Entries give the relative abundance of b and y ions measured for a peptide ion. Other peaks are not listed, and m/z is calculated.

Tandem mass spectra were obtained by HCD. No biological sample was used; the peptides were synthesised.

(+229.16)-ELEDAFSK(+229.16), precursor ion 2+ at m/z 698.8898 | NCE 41
359.213	90	b1
376.276	28	y1
463.308	38	y2
472.297	29	b2
601.339	26	b3
610.376	20	y3
681.413	39	y4
716.366	100	b4
787.404	31	b5
796.440	13	y5
925.483	8	y6
934.472	12	b6
1021.504	4	b7
1038.567	8	y7

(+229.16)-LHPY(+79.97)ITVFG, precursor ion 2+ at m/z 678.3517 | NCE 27
223.108	30	y2
322.176	3	y3
410.701	15	b4++
467.243	25	b5++
480.313	24	b2
517.767	100	b6++
567.302	42	b7++
640.836	12	b8++
820.396	4	b4
876.390	3	y7
933.480	4	b5
1034.527	12	b6
1133.596	22	b7

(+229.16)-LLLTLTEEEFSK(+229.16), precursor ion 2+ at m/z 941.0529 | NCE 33
343.254	92	b1
376.276	31	y1
456.338	100	b2
463.308	35	y2
569.422	81	b3
610.376	39	y3
670.470	55	b4
739.419	25	y4
783.554	34	b5
868.461	27	y5
884.602	20	b6
997.504	22	y6
1013.644	15	b7
1098.552	51	y7
1142.687	17	b8
1211.636	27	y8
1271.730	18	b9
1312.683	50	y9
1418.798	8	b10
1425.767	29	y10
1505.830	5	b11
1538.852	20	y11

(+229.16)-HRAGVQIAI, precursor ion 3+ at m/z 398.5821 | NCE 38
132.102	17	y1
203.139	5	y2
262.169	2	b2++
326.198	5	b4++
367.229	3	b1
375.732	21	b5++
439.762	100	b6++
496.304	7	b7++
531.822	1	b8++
750.457	5	b5
878.516	10	b6

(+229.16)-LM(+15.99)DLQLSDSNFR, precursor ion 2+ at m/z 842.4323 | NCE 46
175.119	57	y1
322.187	14	y2
343.254	40	b1
363.164	2	y6++
436.230	8	y3
490.290	2	b2
523.262	100	y4
605.317	19	b3
638.289	9	y5
718.401	5	b4
725.321	7	y6
838.405	7	y7
846.459	4	b5
966.464	3	y8
1079.548	21	y9
1194.575	5	y10

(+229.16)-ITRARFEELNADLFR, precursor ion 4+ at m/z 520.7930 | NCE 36
175.119	43	y1
218.139	2	y3++
276.519	5	b5+++
300.705	7	b3++
322.187	28	y2
343.254	3	b1
368.556	33	b7+++
411.570	83	b8+++
414.274	3	b5++
435.271	81	y3
449.264	17	b9+++
487.279	62	b10+++
510.958	14	b11+++
549.300	100	b12+++
550.298	47	y4
552.330	9	b7++
586.995	5	b13+++
616.851	26	b8++
621.336	33	y5
636.018	3	b14+++
673.393	7	b9++
730.415	16	b10++
735.378	21	y6
740.881	3	y12++
823.447	21	b12++
848.462	5	y7
879.989	2	b13++
977.505	2	y8

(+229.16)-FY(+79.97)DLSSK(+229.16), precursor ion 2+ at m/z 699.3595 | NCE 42
376.276	47	y1
377.239	48	b1
463.308	37	y2
550.340	46	y3
620.268	17	b2
663.424	45	y4
735.295	100	b3
778.451	14	y5
848.379	18	b4
935.411	4	b5
1021.480	7	y6
1022.443	5	b6

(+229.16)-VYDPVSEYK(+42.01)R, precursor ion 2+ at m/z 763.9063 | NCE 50
175.119	94	y1
329.239	77	b1
345.224	12	y2
492.302	26	b2
508.288	15	y3
607.329	100	b3
637.330	2	y4
704.382	9	b4
724.362	5	y5
803.450	2	b5
920.484	14	y7